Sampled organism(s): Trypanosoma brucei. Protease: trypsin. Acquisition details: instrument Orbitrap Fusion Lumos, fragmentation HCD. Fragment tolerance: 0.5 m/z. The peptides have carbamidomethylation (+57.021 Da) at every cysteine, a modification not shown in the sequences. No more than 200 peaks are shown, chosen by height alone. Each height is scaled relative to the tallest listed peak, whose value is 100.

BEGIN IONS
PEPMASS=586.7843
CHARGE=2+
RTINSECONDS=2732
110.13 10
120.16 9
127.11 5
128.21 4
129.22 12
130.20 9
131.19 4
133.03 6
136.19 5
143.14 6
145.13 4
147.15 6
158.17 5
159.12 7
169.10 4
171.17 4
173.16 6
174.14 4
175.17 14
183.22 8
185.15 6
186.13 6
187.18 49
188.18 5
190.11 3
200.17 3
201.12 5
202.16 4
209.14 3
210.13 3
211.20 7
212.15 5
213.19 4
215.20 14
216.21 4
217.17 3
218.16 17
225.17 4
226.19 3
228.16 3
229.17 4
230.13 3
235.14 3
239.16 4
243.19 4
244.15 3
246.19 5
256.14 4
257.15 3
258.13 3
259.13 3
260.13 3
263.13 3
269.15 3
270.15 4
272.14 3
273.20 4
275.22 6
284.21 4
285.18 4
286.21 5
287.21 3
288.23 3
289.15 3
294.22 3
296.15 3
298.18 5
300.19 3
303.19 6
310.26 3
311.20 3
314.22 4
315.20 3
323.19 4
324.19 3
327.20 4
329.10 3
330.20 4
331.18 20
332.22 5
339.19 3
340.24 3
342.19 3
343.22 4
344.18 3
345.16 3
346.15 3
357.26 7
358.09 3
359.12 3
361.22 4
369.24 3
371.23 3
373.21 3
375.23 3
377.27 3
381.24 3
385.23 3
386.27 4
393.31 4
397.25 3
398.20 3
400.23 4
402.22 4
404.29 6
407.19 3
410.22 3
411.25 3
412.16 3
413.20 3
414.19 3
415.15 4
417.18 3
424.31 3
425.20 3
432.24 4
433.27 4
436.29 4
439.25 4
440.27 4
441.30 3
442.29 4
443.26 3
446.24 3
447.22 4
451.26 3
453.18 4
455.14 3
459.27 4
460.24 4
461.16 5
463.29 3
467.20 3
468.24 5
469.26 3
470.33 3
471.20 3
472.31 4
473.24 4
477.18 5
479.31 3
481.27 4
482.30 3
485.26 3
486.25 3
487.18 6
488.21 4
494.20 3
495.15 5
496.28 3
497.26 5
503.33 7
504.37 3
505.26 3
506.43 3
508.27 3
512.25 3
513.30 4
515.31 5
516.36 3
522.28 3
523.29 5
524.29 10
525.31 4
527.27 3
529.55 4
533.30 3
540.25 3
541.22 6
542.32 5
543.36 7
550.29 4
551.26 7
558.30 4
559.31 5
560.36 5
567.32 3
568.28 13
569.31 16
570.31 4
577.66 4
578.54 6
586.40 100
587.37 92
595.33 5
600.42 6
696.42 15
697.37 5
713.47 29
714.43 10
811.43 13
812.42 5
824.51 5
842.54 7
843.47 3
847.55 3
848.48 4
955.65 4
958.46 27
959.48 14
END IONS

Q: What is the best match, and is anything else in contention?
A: TLFDTAYADR (prob. 0.99)

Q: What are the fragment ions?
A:
175.17  y1+
361.22  y3+
524.29  y4+
595.33  y5+
696.42  y6+
811.43  y7+
958.46  y8+
215.20  b2+
477.18  b4+
158.17  y1-NH3+
272.14  y2-H2O+
273.20  y2-NH3+
343.22  y3-H2O+
459.27  b4-H2O+
187.18  a2+
120.16  immonium F
136.19  immonium Y
525.31  y4+ 13C
697.37  y6+ 13C
959.48  y8+ 13C

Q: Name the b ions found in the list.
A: b2 and b4.

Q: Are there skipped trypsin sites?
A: No, none.

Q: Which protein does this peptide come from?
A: Fatty acyl CoA syntetase 1 (Tb09.160.2770, Q38FC0), residues 390 to 399.